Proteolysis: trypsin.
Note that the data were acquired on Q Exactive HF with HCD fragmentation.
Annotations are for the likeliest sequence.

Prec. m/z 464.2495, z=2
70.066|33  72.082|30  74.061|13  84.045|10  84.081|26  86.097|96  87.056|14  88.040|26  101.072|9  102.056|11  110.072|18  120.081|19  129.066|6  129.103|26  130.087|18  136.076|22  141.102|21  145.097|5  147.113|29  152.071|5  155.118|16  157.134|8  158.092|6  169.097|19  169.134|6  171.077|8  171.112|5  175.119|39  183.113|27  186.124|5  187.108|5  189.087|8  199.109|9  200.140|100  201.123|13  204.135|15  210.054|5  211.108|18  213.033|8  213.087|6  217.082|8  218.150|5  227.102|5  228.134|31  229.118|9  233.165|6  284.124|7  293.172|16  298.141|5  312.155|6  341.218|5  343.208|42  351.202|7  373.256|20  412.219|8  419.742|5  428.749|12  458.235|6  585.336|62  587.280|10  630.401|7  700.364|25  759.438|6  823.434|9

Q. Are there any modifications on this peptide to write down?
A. No, there is none to report.

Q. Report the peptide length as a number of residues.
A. 8 residues.

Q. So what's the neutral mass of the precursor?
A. Taking the proton mass 1.00728 off the m/z and then multiplying by 2 gives 926.484 Da.

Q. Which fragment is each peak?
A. y1 +R (175.119), y3 +VV (373.256), y5 +PD (585.336), y5++ (293.172), y6 +D (700.364), b2 +NL (228.134), y1-NH3 (158.092), b2-NH3 (211.108), a1 (87.056), a2 (200.140), internal LD-CO (201.123), internal DP (213.087), internal LD (229.118), internal PDV (312.155), immonium P (70.066), immonium V (72.082), immonium L/I (86.097), immonium D (88.040)

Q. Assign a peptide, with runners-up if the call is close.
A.
- NLDPDVVR: high, 85%
- none of these: very low, 15%